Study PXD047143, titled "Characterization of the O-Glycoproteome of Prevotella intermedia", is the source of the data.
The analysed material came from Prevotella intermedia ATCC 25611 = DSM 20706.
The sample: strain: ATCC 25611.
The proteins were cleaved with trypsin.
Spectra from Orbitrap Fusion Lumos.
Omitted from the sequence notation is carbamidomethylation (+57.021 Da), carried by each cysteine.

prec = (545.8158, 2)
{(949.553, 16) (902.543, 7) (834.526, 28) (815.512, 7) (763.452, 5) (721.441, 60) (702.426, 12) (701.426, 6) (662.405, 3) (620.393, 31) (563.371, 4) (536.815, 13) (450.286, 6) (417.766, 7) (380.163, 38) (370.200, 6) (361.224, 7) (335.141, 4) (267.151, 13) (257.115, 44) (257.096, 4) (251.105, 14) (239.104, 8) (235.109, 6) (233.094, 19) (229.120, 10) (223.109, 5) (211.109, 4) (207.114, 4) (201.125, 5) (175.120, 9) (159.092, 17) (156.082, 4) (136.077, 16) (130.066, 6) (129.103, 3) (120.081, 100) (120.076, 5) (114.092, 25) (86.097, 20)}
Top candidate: (ac)-VDITGIFKR 0.85
Cleavages seen: 7 of 8; Observed mass: 1089.617 Da
Ion assignments:
mz,ion
86.10,imm(L/I)
114.09,a1
120.08,imm(F)
175.12,y1
229.12,a2
239.10,b2-H2O
257.12,b2
361.22,y6^2
370.20,b3
417.77,y7^2
450.29,y3
536.82,precursor-H2O^2
563.37,y4
620.39,y5
721.44,y6
834.53,y7
949.55,y8